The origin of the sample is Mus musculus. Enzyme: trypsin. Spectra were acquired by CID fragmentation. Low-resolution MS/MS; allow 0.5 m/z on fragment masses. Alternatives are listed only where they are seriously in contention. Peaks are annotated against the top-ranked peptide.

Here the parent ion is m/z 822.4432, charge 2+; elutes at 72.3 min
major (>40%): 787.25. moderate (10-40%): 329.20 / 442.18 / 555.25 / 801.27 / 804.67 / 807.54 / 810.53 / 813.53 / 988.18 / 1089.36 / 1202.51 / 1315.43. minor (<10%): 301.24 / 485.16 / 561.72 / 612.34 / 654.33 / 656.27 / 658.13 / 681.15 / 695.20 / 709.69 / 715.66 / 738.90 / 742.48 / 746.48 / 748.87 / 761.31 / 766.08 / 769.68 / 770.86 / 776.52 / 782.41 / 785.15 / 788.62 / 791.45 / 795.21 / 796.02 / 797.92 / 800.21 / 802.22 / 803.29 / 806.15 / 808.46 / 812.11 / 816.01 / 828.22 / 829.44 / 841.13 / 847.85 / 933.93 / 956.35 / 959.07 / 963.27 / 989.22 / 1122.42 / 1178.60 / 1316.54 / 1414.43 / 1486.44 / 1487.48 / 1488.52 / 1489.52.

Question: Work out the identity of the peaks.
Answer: 681.15 -> y6; 841.13 -> y7; 988.18 -> y8; 1089.36 -> y9; 1202.51 -> y10; 1315.43 -> y11; 658.13 -> y11^2; 329.20 -> b1; 442.18 -> b2; 555.25 -> b3; 656.27 -> b4; 803.29 -> b5; 963.27 -> b6; 1178.60 -> b8; 301.24 -> a1; 813.53 -> precursor-H2O^2; 989.22 -> y8 isotope; 1316.54 -> y11 isotope

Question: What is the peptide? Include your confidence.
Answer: (+229.16)-VLLTFC(+57.02)SQYGAR, probability 0.99

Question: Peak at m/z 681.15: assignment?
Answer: You are looking at y6 at m/z 681.15, which corresponds to the last 6 residues (SQYGAR), charge 1+.

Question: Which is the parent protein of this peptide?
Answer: Rho family-interacting cell polarization regulator 1 (Ripor1, Q68FE6), residues 992 to 1003.

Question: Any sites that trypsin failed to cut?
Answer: Missed cleavages: none.